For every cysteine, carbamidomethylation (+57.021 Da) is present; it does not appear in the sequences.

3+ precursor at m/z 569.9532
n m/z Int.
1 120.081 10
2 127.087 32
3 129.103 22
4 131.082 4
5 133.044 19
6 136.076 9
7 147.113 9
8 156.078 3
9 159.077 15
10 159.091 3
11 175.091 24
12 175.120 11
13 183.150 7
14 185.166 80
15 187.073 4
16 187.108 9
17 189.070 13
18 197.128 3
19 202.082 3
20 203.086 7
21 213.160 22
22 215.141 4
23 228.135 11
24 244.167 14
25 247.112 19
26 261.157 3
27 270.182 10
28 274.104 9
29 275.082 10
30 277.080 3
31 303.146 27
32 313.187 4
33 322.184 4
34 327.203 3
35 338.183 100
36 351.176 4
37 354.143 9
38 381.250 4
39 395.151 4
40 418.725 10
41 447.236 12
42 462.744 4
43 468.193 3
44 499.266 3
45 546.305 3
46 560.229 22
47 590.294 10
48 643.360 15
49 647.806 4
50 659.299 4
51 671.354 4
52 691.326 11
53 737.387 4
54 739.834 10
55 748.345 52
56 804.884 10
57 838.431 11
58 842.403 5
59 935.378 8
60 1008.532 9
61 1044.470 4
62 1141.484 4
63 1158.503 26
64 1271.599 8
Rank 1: VINSDVEDLNRDYR
Estimated probability: 0.99
PTMs: none | Molecular formula: C71H114N22O27 | Monoisotopic mass: 1706.8224 Da | Intensity explained: 43% | Cleavages seen: 8 of 13 | From protein: Mutator-like transposase domain-containing protein (NEMVEDRAFT_v1g245240, A7SH47) | Taxon: Nematostella vectensis | Precursor neutral mass: 1706.838 Da | Residues the ladder does not order: V6-D8, L9-D12
Peak labels:
imm. Y: 136.08
y1: 175.12
a2: 185.17
int NS: 202.08
b2: 213.16
int IN: 228.14
b3: 327.20
y2: 338.18
y6^2+: 418.73
int DLNR: 499.27
y9^2+: 590.29
y10^2+: 647.81
y11^2+: 691.33
y12-17^2+: 739.83
y12^2+: 748.35
y13^2+: 804.88

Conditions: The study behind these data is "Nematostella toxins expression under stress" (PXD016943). Source species: Nematostella vectensis. Experimental condition: material: whole polyps (3 females pooled); strain: North Carolina population; treatment: control (20 °C, normal conditions). The sample was digested using trypsin. Instrument and fragmentation method: Q Exactive, HCD.